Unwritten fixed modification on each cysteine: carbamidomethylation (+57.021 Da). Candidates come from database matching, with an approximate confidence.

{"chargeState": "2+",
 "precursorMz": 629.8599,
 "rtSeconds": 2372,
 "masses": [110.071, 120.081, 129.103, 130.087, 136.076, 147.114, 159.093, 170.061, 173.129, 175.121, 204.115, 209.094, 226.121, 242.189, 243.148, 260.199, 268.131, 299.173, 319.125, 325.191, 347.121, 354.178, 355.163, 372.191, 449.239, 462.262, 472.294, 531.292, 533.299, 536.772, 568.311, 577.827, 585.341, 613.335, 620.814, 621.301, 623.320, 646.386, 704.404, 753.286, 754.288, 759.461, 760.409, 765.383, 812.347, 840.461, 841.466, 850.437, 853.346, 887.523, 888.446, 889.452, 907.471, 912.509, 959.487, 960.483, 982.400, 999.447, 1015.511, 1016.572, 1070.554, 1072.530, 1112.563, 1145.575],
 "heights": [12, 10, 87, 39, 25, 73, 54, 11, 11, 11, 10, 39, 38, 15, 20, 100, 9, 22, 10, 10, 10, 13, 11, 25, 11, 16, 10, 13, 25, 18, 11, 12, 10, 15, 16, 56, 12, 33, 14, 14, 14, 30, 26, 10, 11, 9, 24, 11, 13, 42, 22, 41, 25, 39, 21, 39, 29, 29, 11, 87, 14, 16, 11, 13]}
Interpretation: NKEQILASDLK [secure]
Calculated mass: 1257.6929 Da | Precursor mass error: +9.8 ppm | Bonds covered: 8 of 10 | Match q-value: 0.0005
Marked peaks: 129.103 = y1-H2O, 130.087 = y1-NH3, 147.114 = y1, 226.121 = b2-NH3, 242.189 = y2-H2O, 243.148 = b2, 260.199 = y2, 354.178 = b3-H2O, 355.163 = b3-NH3, 372.191 = b3, 462.262 = y4, 533.299 = y5, 585.341 = a5, 613.335 = b5, 646.386 = y6, 759.461 = y7, 887.523 = y8, 1016.572 = y9

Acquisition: Digestion protease: trypsin. Spectra were acquired by HCD fragmentation; the instrument was Orbitrap Fusion Lumos.